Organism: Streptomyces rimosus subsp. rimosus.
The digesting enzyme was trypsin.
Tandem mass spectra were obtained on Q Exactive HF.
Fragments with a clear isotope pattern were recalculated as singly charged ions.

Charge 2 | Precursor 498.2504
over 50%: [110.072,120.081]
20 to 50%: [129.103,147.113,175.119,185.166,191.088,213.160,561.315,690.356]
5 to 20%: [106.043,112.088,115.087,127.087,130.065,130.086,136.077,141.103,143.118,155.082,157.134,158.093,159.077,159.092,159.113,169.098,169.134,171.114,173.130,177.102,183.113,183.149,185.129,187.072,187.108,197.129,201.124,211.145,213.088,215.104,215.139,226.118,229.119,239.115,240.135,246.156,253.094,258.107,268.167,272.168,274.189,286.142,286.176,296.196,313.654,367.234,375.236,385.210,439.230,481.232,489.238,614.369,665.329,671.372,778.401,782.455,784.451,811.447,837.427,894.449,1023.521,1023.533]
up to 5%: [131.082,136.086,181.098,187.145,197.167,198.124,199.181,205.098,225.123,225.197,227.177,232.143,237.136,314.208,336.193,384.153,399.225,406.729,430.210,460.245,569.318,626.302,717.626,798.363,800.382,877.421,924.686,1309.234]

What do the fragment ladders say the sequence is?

Given a precursor m/z of 498.2504 and a charge of 2+, the neutral mass equals 994.486 Da.

The y series goes from the C-terminus, and its starting value is water plus a proton (19.018):
y1 175.119: +156.101 = R
y3 375.236: +200.117 = perhaps L/I + S, or T + V (order unknown)
y4 561.315: +186.079 = W
y5 690.356: +129.041 = E
y6 837.427: +147.071 = F
y7 894.449: +57.022 = G
From: last y ion; to: whole peptide (MH+); difference: 101.04 = T

What the steps support is TGFEW<200.117>R; they leave the rest open.

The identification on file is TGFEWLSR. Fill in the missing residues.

Gap 200.117 -> LS (200.116)
Total: 994.487 Da calculated, 994.486 Da from the precursor.

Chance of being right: 0.99
Identified fragments: y1 175.119; y3 375.236; y4 561.315; y5 690.356; y6 837.427; y7 894.449; b2 159.077; y1-NH3 158.093; y7-NH3 877.421; a2 131.082; immonium R-NH3 112.088; immonium F 120.081; immonium W 159.092